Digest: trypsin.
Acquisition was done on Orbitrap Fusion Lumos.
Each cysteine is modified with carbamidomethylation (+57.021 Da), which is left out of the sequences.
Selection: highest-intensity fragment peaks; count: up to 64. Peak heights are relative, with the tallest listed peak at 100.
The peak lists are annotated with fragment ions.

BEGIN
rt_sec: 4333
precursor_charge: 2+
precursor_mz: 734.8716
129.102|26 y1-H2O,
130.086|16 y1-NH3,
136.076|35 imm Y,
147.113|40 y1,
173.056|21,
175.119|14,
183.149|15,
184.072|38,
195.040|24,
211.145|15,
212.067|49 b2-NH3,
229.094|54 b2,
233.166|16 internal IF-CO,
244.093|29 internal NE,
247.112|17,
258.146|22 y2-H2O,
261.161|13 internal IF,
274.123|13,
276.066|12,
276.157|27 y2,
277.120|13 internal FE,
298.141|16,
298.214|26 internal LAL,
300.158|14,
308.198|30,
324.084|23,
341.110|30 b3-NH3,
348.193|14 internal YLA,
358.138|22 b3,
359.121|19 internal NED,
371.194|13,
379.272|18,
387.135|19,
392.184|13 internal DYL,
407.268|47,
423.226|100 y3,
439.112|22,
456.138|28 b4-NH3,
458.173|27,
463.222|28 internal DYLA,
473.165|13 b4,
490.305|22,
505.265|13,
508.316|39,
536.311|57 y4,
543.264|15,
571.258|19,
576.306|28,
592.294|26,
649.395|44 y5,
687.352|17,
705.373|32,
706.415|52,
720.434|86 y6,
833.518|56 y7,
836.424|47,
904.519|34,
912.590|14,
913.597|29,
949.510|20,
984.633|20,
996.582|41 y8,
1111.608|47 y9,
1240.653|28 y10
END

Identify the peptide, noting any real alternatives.
NNEDYLALIFEK
ID confidence: 0.99
Runners-up: nothing close

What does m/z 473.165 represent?
m/z 473.165, ion b4, the first 4 residues (NNED), charge 1+.